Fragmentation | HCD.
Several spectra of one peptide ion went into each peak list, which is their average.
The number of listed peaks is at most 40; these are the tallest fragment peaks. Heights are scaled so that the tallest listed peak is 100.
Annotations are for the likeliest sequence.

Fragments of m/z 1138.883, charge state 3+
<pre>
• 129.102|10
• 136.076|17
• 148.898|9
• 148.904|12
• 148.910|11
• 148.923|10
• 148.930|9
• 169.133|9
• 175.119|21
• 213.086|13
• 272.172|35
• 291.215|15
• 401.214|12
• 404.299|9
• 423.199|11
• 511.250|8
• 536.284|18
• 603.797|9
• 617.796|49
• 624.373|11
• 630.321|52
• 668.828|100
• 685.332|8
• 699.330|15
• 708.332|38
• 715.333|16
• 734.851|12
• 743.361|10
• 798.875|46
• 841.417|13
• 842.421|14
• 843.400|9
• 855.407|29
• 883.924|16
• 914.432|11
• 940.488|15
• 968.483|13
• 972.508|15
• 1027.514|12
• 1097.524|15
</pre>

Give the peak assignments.
668.828 (y12^2+); 617.796 (b9^2+); 798.875 (b12^2+); 708.332 (b5); 272.172 (y2); 855.407 (b6); 175.119 (y1); 536.284 (b3); 136.076 (imm(Y)); 715.333 (y6); 883.924 (b14^2+); 1097.524 (b8); 699.330 (b10^2+); 940.488 (a7); 968.483 (b7); 213.086 (internal PD); 401.214 (y3); 734.851 (b11^2+); 1027.514 (y9); 914.432 (y8); 423.199 (b2); 843.400 (y7)

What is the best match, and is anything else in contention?
(+144.10)-DYLGDFIEHYAQLGPSQPPDLAQAQDEPR, secure

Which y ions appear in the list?
y1, y2, y3, y6, y7, y8, y9 and y12.

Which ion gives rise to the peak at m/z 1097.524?
The annotation at m/z 1097.524 is b8, which stands for the first 8 residues (DYLGDFIE), charge 1+.

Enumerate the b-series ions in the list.
b2, b3, b5, b6, b7, b8, b9, b10, b11, b12 and b14.